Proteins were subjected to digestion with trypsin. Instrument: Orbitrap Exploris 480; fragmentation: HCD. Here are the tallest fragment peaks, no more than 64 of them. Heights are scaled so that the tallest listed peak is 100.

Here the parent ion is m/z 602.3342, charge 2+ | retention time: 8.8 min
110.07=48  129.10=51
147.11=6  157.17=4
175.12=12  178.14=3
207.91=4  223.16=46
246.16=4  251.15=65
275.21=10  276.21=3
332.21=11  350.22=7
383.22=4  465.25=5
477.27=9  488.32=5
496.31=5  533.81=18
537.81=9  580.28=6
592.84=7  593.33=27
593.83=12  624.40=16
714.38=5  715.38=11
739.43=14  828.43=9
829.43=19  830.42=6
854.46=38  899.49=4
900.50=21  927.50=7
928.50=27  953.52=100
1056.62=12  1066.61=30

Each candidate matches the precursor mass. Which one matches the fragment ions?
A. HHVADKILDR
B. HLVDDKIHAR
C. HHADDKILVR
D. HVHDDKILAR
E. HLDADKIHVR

B fits best. How many b and y ions match? 3 for A, 15 for B, 3 for C, 4 for D and 6 for E.

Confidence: near certain, 99%
Labelled peaks:
mz,ion
110.07,Imm-H
175.12,y1
223.16,a2
246.16,y2
251.15,b2
332.21,b3-H2O
350.22,b3
383.22,y3
465.25,b4
477.27,y8²⁺
496.31,y4
533.81,y9²⁺
580.28,b5
593.33,precursor-H2O²⁺
593.83,precursor-NH3²⁺
624.40,y5
739.43,y6
854.46,y7
953.52,y8
1066.61,y9